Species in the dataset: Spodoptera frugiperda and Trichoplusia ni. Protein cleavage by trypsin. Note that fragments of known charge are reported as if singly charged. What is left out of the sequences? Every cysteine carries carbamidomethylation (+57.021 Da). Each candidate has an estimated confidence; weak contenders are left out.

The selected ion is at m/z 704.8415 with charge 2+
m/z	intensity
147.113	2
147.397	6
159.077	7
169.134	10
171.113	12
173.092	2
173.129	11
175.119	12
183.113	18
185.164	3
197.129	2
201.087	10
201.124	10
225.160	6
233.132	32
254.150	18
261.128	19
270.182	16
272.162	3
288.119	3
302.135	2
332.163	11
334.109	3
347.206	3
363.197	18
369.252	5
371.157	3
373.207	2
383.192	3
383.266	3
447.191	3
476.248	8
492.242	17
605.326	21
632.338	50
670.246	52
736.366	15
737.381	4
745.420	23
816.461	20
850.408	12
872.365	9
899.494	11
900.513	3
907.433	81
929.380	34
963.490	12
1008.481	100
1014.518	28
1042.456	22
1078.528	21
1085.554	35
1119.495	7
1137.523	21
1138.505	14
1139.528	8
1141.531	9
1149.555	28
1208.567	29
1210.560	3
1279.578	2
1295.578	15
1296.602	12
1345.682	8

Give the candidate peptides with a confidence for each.
  LSAETGNMLESTR | 0.99

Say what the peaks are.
[(1008.481, "y9"), (907.433, "y8"), (1208.567, "y11"), (1137.523, "y10"), (605.326, "y5"), (254.150, "b3-H2O"), (363.197, "y3"), (183.113, "b2-H2O"), (492.242, "y4"), (736.366, "y6"), (850.408, "y7"), (175.119, "y1"), (173.129, "a2"), (201.124, "b2"), (201.087, "AE internal"), (159.077, "SA internal"), (288.119, "SAE internal"), (383.192, "b4-H2O"), (272.162, "b3"), (173.092, "AE-CO internal"), (302.135, "AET internal")]

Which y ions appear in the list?
y1, y3, y4, y5, y6, y7, y8, y9, y10 and y11.

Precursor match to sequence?
Against the calculated m/z of 704.8405, the error is +1.5 ppm.

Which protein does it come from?
Uncharacterized protein LOC113508315 (LOC113508315, A0A7E5X338, Trichoplusia ni), residues 96 to 108.